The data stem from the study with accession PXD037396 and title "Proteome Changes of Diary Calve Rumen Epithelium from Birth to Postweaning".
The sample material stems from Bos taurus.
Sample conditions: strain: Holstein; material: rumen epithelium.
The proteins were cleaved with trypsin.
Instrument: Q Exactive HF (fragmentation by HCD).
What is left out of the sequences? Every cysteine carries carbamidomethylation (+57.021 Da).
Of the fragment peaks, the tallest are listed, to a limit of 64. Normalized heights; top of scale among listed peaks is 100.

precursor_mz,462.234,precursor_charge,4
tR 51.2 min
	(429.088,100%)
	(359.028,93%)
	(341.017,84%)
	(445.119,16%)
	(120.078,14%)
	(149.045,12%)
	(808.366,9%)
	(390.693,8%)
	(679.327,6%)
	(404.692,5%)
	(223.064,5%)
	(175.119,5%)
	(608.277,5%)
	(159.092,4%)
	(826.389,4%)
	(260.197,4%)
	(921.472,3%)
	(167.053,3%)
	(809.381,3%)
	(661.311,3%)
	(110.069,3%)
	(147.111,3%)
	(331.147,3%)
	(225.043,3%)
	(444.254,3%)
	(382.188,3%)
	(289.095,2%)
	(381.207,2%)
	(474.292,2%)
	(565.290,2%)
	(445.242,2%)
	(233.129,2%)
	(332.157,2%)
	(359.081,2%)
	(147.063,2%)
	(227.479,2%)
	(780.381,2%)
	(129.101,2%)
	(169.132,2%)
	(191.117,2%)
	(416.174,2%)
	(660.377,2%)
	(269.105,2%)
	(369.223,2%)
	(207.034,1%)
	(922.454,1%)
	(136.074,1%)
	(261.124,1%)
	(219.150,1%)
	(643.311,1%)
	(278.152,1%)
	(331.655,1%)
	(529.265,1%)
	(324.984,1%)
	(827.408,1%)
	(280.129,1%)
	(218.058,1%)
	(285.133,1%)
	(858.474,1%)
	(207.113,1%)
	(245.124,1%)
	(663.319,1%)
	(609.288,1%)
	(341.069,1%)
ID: HLHSEGFLVFAGCLMK
Confidence in the match: 90%
Molecular formula: C84H128N22O21S2 | Matched intensity: 13% | From protein: D-beta-hydroxybutyrate dehydrogenase, mitochondrial (BDH1, Q02337) | Residues: 74-89
Marked peaks:
110.07,imm(H)
120.08,imm(F)
129.10,y(1)-H2O
147.11,y(1)
261.12,y(2)-NH3
278.15,y(2)
331.66,y(6)-NH3(2+)
404.69,b(7)(2+)
661.31,b(6)
679.33,y(6)
780.38,a(7)
808.37,b(7)
809.38,y(7)-NH3
826.39,y(7)
921.47,b(8)